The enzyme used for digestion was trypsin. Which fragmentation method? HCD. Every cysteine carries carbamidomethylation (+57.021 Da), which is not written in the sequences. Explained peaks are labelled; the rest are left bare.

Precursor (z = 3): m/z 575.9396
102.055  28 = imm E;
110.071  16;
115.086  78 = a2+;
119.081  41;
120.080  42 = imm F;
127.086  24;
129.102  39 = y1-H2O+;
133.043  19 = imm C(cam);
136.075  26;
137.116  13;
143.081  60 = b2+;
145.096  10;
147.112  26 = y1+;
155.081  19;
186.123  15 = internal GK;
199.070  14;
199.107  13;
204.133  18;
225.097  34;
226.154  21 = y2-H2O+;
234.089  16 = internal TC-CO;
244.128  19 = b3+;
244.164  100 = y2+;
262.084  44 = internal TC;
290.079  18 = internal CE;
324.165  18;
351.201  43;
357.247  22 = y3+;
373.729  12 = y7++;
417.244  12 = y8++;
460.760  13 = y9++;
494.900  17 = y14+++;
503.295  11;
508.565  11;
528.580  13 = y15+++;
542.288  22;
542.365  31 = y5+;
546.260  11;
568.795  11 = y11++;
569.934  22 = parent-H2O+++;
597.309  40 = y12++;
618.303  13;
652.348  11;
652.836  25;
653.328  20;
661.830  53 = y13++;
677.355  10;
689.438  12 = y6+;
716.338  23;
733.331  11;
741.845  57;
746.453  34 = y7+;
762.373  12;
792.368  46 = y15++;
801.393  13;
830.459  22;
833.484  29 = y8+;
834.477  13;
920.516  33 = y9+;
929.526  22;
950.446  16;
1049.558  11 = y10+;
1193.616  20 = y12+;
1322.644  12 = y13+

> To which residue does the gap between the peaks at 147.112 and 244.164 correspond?
That is a gap of 97.052, so it matches proline (P) (residue mass 97.053).

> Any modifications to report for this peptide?
No modifications to list.

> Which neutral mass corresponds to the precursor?
By the relation M = (m/z − 1.00728) × 3, M is 1724.797 Da.

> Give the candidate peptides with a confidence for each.
  AATCEGSESSGFGKLPK (confidence 99%)